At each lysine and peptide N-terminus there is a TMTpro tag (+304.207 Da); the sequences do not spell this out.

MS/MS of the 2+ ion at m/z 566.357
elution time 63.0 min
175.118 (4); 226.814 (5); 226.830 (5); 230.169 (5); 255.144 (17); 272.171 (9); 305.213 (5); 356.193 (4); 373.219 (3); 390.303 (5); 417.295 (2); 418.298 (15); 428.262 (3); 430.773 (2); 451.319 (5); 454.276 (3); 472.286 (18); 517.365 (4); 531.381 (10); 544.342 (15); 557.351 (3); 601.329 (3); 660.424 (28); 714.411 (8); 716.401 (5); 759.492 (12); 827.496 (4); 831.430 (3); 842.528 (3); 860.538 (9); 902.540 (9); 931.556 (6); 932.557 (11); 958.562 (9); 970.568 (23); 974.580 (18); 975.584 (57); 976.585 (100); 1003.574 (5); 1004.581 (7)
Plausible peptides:
- LLEVTPR - 99%
Theoretical neutral mass: 1130.6984 Da
Share of listed intensity explained: 34%
Cleavages seen: 6 of 6
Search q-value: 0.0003
Precursor neutral mass: 1130.699 Da
Order not fixed by the main ion series: none
Explained peaks:
175.118 (4) "y1"; 226.814 (5) "unknown"; 226.830 (5) "unknown"; 230.169 (5) "unknown"; 255.144 (17) "y2-NH3"; 272.171 (9) "y2"; 305.213 (5) "cleaved tag"; 356.193 (4) "y3-NH3"; 373.219 (3) "y3"; 390.303 (5) "a1"; 417.295 (2) "unknown"; 418.298 (15) "b1"; 428.262 (3) "unknown"; 430.773 (2) "unknown"; 451.319 (5) "unknown"; 454.276 (3) "y4-H2O"; 472.286 (18) "y4"; 517.365 (4) "unknown"; 531.381 (10) "b2"; 544.342 (15) "unknown"; 557.351 (3) "precursor-H2O^2+"; 601.329 (3) "y5"; 660.424 (28) "b3"; 714.411 (8) "y6"; 716.401 (5) "unknown"; 759.492 (12) "b4"; 827.496 (4) "unknown"; 831.430 (3) "unknown"; 842.528 (3) "b5-H2O"; 860.538 (9) "b5"; 902.540 (9) "unknown"; 931.556 (6) "unknown"; 932.557 (11) "unknown"; 958.562 (9) "unknown"; 970.568 (23) "unknown"; 974.580 (18) "unknown"; 975.584 (57) "unknown"; 976.585 (100) "unknown"; 1003.574 (5) "unknown"; 1004.581 (7) "unknown"

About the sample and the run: Digested with trypsin. Run on Orbitrap Fusion Lumos.